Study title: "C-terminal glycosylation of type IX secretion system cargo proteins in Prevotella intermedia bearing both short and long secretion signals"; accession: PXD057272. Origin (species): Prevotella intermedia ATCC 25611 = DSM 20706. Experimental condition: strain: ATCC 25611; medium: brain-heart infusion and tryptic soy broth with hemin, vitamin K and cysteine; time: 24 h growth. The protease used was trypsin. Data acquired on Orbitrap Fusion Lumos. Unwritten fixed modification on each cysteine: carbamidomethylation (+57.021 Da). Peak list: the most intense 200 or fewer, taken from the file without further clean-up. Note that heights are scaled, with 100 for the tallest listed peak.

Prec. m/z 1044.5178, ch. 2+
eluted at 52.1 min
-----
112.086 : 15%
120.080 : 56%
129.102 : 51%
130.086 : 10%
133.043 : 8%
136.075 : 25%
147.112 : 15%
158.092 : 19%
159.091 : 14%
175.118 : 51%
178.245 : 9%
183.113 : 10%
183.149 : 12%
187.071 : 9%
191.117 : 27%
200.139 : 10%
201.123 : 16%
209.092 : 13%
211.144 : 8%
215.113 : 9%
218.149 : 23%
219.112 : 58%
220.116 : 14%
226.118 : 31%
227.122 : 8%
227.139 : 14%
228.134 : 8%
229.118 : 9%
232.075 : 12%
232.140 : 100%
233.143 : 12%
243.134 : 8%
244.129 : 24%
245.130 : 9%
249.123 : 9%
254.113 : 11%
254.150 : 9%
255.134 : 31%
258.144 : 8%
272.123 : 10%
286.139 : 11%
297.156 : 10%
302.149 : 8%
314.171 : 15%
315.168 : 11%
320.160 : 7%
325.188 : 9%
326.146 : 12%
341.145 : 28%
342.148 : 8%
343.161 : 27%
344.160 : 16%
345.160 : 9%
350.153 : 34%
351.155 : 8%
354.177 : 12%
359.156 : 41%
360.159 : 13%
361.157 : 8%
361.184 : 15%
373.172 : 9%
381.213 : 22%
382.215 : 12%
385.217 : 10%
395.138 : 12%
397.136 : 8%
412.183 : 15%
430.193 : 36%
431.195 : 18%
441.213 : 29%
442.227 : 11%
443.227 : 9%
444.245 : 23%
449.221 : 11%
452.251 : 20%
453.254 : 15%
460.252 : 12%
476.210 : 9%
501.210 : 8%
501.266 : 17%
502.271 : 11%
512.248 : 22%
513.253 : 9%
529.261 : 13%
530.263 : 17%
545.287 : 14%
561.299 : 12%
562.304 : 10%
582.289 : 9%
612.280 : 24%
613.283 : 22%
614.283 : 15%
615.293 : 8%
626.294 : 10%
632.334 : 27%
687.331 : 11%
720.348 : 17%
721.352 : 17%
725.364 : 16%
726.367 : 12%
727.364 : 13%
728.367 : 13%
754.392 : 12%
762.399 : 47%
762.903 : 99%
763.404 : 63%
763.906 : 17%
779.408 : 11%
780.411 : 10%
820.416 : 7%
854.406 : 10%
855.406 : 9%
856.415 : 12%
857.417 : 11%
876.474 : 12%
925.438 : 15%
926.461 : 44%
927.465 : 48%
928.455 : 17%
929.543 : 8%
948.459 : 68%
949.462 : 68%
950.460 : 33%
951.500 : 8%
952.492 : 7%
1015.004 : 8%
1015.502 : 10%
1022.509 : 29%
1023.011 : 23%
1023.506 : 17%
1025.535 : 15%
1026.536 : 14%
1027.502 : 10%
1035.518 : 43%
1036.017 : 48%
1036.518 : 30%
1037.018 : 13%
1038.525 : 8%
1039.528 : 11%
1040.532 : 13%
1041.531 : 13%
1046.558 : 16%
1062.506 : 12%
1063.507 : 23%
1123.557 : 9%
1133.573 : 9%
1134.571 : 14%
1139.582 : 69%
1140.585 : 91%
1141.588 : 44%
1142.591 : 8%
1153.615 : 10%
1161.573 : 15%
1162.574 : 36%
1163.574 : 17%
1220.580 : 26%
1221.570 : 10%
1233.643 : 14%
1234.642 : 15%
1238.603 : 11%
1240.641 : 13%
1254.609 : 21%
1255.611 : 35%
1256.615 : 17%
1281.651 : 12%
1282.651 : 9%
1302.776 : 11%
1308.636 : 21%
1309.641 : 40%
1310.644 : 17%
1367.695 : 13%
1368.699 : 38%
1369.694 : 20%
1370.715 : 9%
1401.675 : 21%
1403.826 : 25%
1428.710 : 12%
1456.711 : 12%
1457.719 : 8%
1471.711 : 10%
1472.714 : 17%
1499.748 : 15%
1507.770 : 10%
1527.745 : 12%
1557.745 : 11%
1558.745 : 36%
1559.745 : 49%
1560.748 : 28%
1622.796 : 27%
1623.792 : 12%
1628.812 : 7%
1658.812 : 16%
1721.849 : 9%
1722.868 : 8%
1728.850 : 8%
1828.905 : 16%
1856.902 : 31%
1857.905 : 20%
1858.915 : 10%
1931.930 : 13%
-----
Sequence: AFMVDRIDNVFFATVEGR selected as M+1 (85%)
Modifications: none; Formula: C94H143N25O27S; Calculated monoisotopic mass: 2086.0306 Da; Share of listed intensity explained: 43%; Observed mass: 2087.021 Da (M+1 peak); Stretches of unproven order: A1-F2
Fragment matches: 175.118 [y_1 +R]; 232.140 [y_2 +G]; 361.184 [y_3 +E]; 460.252 [y_4 +V]; 561.299 [y_5 +T]; 632.334 [y_6 +A]; 779.408 [y_7 +F]; 1025.535 [y_9 +VF]; 1139.582 [y_10 +N]; 1254.609 [y_11 +D]; 1367.695 [y_12 +I]; 762.399 [y_13^2 +R]; 219.112 [b_2 +AF]; 350.153 [b_3 +M]; 449.221 [b_4 +V]; 720.348 [b_6 +DR]; 948.459 [b_8 +ID]; 1062.506 [b_9 +N]; 1161.573 [b_10 +V]; 1308.636 [b_11 +F]; 928.455 [b_16^2]; 158.092 [y_1-NH3]; 215.113 [y_2-NH3]; 344.160 [y_3-NH3]; 191.117 [a_2]; 1133.573 [a_10]; 286.139 [internal-VEG]; 302.149 [internal-FAT-H2O]; 320.160 [internal-FAT]; 343.161 [internal-IDN]; 385.217 [internal-DRI]; 442.227 [internal-IDNV]; 476.210 [internal-DNVF]; 112.086 [imm R-NH3]; 120.080 [imm F]; 220.116 [b_2+i]; 233.143 [y_2+i]; 351.155 [b_3+i]; 562.304 [y_5+i]; 721.352 [b_6+i]; 762.903 [y_13^2+i]; 763.404 [y_13^2+2i]; 763.906 [y_13^2+3i]; 780.411 [y_7+i]; 949.462 [b_8+i]; 950.460 [b_8+2i]; 1026.536 [y_9+i]; 1063.507 [b_9+i]; 1134.571 [a_10+i]; 1140.585 [y_10+i]; 1141.588 [y_10+2i]; 1142.591 [y_10+3i]; 1162.574 [b_10+i]; 1163.574 [b_10+2i]; 1255.611 [y_11+i]; 1256.615 [y_11+2i]; 1309.641 [b_11+i]; 1310.644 [b_11+2i]; 1368.699 [y_12+i]; 1369.694 [y_12+2i]